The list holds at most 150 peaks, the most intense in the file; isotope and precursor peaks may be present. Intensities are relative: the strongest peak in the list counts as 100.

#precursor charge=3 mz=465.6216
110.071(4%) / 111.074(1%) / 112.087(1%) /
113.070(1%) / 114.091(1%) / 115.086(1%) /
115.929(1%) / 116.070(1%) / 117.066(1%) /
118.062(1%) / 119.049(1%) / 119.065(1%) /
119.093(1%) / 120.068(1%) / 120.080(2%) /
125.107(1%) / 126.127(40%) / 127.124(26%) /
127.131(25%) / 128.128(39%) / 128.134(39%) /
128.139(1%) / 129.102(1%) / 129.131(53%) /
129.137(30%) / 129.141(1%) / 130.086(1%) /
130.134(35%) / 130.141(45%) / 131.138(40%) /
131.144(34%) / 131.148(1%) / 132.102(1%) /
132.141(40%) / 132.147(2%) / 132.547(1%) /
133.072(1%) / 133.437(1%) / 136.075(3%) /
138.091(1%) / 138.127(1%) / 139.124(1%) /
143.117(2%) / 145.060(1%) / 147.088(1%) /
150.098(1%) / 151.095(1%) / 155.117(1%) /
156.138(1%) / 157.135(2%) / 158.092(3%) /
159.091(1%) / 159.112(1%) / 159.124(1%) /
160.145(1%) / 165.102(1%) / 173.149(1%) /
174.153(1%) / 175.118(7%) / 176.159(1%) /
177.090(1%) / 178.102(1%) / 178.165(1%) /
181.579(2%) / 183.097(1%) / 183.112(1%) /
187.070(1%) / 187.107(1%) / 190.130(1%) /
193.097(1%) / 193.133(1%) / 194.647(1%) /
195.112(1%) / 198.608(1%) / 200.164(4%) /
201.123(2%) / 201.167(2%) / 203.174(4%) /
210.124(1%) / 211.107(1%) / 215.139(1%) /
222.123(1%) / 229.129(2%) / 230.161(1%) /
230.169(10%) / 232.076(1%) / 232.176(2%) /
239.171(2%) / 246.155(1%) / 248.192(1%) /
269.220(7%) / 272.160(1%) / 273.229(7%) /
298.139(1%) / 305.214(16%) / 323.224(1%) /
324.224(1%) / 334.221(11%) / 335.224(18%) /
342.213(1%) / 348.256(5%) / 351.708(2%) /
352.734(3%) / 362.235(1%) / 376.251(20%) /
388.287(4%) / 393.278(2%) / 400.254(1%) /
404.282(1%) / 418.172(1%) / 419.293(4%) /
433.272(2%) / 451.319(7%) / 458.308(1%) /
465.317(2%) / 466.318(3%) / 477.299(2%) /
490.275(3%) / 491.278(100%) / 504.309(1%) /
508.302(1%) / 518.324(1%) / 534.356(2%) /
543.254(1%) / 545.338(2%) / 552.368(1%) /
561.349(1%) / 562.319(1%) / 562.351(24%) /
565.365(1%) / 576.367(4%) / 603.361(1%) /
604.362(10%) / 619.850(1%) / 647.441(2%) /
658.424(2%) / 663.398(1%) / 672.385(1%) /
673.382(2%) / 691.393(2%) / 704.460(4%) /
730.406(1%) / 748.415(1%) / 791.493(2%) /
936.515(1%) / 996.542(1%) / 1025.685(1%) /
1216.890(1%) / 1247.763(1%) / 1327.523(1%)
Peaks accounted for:
451.319 y1
534.356 y2
647.441 y3
324.224 y3++
704.460 y4
352.734 y4++
791.493 y5
376.251 b1
491.278 b2
604.362 b3
691.393 b4
748.415 b5
673.382 b4-H2O
730.406 b5-H2O
348.256 a1
576.367 a3
663.398 a4
117.066 int SG-CO
145.060 int SG
183.112 int LS-H2O
201.123 int LS
305.214 intact tag
126.127 reporter ion
127.124 reporter ion
127.131 reporter ion
128.128 reporter ion
128.134 reporter ion
128.139 reporter ion
129.131 reporter ion
129.137 reporter ion
129.141 reporter ion
130.134 reporter ion
130.141 reporter ion
131.138 reporter ion
131.144 reporter ion
131.148 reporter ion
132.141 reporter ion
132.147 reporter ion
Top hit: [+304.2071]-ADLSGIT[-18.0106]K[+304.2071] (fairly confident)
Formula: C50[13C]14H109N11[15N]4O18
Calculated mass: 1393.8426 Da
Error: +0.3 ppm
Explained intensity: 75%
Order taken from the database: none

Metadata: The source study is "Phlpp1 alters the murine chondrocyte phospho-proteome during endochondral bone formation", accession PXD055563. Material from Mus musculus was analysed. Sample conditions: material: chondrocytes; extract: total protein (unenriched); fraction: 09. Proteins were subjected to digestion with trypsin. The instrument in this experiment was Orbitrap Fusion Lumos.